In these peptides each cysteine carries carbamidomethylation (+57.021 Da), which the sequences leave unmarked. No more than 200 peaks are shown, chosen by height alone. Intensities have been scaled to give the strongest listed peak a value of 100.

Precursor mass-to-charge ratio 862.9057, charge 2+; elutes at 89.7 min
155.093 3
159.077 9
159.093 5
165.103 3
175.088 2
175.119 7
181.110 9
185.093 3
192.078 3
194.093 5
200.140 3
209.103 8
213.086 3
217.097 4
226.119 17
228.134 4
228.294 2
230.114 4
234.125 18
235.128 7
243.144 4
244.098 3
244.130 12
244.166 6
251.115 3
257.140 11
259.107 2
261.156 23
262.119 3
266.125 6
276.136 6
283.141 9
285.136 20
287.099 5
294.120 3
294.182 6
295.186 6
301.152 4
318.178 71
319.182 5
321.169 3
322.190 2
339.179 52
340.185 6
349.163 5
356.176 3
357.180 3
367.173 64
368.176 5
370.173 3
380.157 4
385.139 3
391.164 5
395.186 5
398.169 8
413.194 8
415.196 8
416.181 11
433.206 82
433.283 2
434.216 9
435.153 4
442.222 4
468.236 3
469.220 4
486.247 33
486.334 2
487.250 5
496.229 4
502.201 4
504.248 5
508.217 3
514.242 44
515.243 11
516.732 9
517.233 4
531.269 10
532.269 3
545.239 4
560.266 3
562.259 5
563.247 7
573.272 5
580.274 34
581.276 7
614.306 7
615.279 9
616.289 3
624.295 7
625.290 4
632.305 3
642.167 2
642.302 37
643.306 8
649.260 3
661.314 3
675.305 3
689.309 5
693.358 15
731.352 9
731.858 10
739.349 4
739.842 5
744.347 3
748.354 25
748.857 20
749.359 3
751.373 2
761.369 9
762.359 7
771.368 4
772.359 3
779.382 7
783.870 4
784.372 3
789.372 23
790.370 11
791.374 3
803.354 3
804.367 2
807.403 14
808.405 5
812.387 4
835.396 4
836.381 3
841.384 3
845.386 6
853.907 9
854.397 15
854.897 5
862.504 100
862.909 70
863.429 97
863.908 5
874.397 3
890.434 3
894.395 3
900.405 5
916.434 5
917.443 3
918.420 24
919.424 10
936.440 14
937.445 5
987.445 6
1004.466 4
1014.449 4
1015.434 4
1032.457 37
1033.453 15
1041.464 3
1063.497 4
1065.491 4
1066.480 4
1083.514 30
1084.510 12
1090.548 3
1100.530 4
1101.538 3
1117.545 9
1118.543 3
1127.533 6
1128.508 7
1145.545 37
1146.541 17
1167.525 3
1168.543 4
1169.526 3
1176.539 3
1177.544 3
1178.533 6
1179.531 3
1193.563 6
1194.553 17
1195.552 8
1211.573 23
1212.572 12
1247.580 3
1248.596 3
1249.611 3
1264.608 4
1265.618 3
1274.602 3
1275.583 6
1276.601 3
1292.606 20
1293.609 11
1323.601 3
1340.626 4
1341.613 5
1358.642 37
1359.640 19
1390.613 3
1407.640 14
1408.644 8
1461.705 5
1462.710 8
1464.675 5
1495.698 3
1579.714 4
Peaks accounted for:
b2: 159.077
int(AH-CO): 181.110
int(NL-CO): 200.140
int(AH): 209.103
int(NL): 228.134
b3: 230.114
y2-H2O: 243.144
y2-NH3: 244.130
int(HF-CO): 257.140
y2: 261.156
int(GAH): 266.125
int(FQ): 276.136
int(HF): 285.136
int(N(deam)GN): 287.099
y3-NH3: 301.152
y3: 318.178
y3 isotope: 319.182
a4: 339.179
a4 isotope: 340.185
b4-H2O: 349.163
int(AHF): 356.176
int(ENL): 357.180
b4: 367.173
b4 isotope: 368.176
int(FEN): 391.164
b7++: 395.186
int(HFQ): 413.194
y4-H2O: 415.196
y4-NH3: 416.181
y4: 433.206
a5: 486.247
a5 isotope: 487.250
b5-H2O: 496.229
int(FENL): 504.248
b9-NH3++: 508.217
b5: 514.242
b5 isotope: 515.243
b9++: 516.732
b9++ isotope: 517.233
int(HFQF): 560.266
y5-NH3: 563.247
b10++: 573.272
y5: 580.274
y5 isotope: 581.276
a6: 614.306
b6-H2O: 624.295
b6: 642.302
b6 isotope: 643.306
y6: 693.358
y12-H2O++: 739.349
y12-NH3++: 739.842
y12++: 748.354
y12++ isotope: 748.857
y12++ 2nd isotope: 749.359
y13++: 783.870
y13++ isotope: 784.372
b7: 789.372
b7 isotope: 790.370
b7 2nd isotope: 791.374
y7: 807.403
y7 isotope: 808.405
y14++: 812.387
prec-H2O++: 853.907
prec-NH3++: 854.397
prec-NH3++ isotope: 854.897
prec++: 862.909
b8-H2O: 900.405
b8: 918.420
b8 isotope: 919.424
y8: 936.440
y8 isotope: 937.445
a9: 1004.466
b9-H2O: 1014.449
b9-NH3: 1015.434
b9: 1032.457
b9 isotope: 1033.453
y9-NH3: 1066.480
y9: 1083.514
y9 isotope: 1084.510
a10: 1117.545
a10 isotope: 1118.543
b10-H2O: 1127.533
b10-NH3: 1128.508
b10: 1145.545
b10 isotope: 1146.541
y10-H2O: 1193.563
y10-NH3: 1194.553
y10-NH3 isotope: 1195.552
y10: 1211.573
y10 isotope: 1212.572
a11: 1264.608
a11 isotope: 1265.618
b11-H2O: 1274.602
b11-NH3: 1275.583
b11: 1292.606
b11 isotope: 1293.609
y11-H2O: 1340.626
y11-NH3: 1341.613
y11: 1358.642
y11 isotope: 1359.640
b12-NH3: 1390.613
b12: 1407.640
b12 isotope: 1408.644
y12: 1495.698
Possible identities: {"TGAHFQFENLFN(deam)GNK": "confident, 99%"}
Elemental formula: C78H109N21O24 | Monoisotopic mass: 1723.7954 Da | Mass error: +0.8 ppm | Bond coverage: 13 of 14 | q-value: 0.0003 | From protein: Juvenile hormone binding protein (an0128, Q402D8) | Location: 171-185 | Species: Bombyx mori | Order not shown by the fragments: N14-K15

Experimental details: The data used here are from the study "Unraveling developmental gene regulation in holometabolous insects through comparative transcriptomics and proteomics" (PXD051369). Sample: Bombyx mori. The sample: material: whole animal; time: pupa, day 3 post-pupation; stage: pupa. Digestion protease: trypsin. Instrument: Orbitrap Exploris 480 (fragmentation by HCD).